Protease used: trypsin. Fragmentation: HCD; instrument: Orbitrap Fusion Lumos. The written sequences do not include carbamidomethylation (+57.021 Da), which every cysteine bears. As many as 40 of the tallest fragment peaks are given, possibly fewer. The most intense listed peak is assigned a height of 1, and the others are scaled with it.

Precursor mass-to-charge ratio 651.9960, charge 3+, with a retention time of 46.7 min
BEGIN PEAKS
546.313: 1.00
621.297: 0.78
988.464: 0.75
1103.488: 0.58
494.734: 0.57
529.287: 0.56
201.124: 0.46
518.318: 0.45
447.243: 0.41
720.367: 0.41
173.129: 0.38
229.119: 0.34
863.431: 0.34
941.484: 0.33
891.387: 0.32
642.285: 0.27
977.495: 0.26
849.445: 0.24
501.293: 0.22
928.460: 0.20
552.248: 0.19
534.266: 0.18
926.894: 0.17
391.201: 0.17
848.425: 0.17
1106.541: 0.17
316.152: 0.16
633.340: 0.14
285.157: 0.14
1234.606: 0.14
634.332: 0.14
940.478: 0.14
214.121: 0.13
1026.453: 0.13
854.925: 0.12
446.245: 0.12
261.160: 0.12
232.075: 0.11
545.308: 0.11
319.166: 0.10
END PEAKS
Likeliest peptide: VEAEVHAIQEQVSSQGSR (prob. 90%)
Mods: none
Chemical formula: C80H132N26O31
Precursor mass error: +5.6 ppm
Precursor neutral mass: 1952.966 Da
Identified fragments:
  201.124 a(2)
  229.119 b(2)
  534.266 y(5)
  621.297 y(6)
  720.367 y(7)
  848.425 y(8)
  849.445 b(8)
  854.925 y(16)-NH3++
  863.431 y(16)++
  977.495 b(9)
  1106.541 b(10)
  1234.606 b(11)